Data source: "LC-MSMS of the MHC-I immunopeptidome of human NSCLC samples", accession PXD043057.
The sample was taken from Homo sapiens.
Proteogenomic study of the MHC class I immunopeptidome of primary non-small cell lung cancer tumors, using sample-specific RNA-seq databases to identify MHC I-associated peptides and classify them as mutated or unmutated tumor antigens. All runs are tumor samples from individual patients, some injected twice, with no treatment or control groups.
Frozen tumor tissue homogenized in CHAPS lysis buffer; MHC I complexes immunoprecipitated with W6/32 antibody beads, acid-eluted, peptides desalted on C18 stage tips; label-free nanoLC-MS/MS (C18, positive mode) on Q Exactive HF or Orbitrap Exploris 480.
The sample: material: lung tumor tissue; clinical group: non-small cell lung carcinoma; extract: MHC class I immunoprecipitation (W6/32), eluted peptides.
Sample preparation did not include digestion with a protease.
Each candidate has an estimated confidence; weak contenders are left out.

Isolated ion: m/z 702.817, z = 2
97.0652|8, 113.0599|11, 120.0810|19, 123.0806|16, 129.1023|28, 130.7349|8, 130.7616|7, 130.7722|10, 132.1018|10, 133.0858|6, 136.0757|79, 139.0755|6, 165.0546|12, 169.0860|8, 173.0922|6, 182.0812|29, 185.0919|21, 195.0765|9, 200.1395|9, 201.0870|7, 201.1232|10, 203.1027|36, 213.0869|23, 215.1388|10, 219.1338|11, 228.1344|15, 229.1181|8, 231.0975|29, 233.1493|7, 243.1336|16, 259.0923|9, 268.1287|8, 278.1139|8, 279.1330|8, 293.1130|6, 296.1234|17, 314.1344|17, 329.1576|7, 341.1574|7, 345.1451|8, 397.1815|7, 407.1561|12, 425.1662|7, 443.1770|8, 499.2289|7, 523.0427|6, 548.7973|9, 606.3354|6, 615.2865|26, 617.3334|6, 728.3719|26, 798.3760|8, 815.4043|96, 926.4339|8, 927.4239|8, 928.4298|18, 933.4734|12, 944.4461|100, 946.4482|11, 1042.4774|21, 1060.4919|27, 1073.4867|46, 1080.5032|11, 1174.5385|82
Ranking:
- ETTEESLRNYY 99%
Modifications: none; Molecular formula: C60H89N15O24; Calculated monoisotopic mass: 1403.6205 Da; Share of listed intensity explained: 65%; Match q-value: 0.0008; Protein match: Heterogeneous nuclear ribonucleoproteins A2/B1 (HNRNPA2B1, P22626); Residues: 31-41; Taxon: Homo sapiens; Neutral mass: 1403.619 Da
Assigned peaks:
| m/z | ion |
|---|---|
| 136.0757 | immonium Y |
| 182.0812 | y1 |
| 201.1232 | SL internal |
| 203.1027 | a2 |
| 213.0869 | b2-H2O |
| 231.0975 | b2 |
| 259.0923 | EE internal |
| 278.1139 | NY internal |
| 314.1344 | b3-H2O |
| 345.1451 | y2 |
| 443.1770 | b4-H2O |
| 615.2865 | y4 |
| 728.3719 | y5 |
| 798.3760 | y6-NH3 |
| 815.4043 | y6 |
| 926.4339 | y7-H2O |
| 927.4239 | y7-NH3 |
| 928.4298 | b8-H2O |
| 944.4461 | y7 |
| 946.4482 | b8 |
| 1042.4774 | b9-H2O |
| 1060.4919 | b9 |
| 1073.4867 | y8 |
| 1174.5385 | y9 |